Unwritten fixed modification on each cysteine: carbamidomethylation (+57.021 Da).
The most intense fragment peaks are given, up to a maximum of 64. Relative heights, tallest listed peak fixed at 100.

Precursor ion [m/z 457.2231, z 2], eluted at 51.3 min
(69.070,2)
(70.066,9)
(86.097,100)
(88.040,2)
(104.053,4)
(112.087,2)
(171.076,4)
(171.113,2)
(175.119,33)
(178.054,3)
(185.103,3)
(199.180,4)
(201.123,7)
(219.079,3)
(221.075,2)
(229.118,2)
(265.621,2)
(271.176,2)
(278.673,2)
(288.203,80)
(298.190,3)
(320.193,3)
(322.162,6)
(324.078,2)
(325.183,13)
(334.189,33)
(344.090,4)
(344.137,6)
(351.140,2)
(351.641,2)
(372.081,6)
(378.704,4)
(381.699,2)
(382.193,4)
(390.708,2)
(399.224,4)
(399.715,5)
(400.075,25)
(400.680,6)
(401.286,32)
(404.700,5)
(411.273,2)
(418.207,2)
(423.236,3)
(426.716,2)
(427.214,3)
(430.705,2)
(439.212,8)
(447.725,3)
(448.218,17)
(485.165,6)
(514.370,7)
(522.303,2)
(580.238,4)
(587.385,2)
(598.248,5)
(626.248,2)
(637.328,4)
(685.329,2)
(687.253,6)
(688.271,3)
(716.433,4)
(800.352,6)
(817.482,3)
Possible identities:
1) DMEIILR and an aluminium ion in place of three protons (+23.958 Da), position not fixed by the fragments - probable
Precursor neutral mass: 912.432 Da
Peak assignments:
86.10 → immonium L/I
88.04 → a1
104.05 → immonium M
112.09 → immonium R-NH3
175.12 → y1
219.08 → a2
271.18 → y2-NH3
288.20 → y2
325.18 → y5-H2O(2+)
334.19 → y5(2+)
372.08 → a3
390.71 → y6-H2O(2+)
400.08 → b3
401.29 → y3
448.22 → p-H2O(2+)
514.37 → y4
598.25 → a5
626.25 → b5

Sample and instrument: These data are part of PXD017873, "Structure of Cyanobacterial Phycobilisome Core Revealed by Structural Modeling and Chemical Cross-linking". Source organism: Synechocystis sp. PCC 6803 substr. GT-S. The study aims to model the structure of the cyanobacterial phycobilisome core and its coupling to the photosystems. Isolated phycobilisome core preparations were cross-linked with an isotope-coded cross-linker, and the cross-links were identified by mass spectrometry. The cross-link restraints were combined with homology modeling. The sample: treatment: BS3 chemical cross-linking. Peptides were produced with trypsin as the protease. The peptides were measured on Q Exactive HF.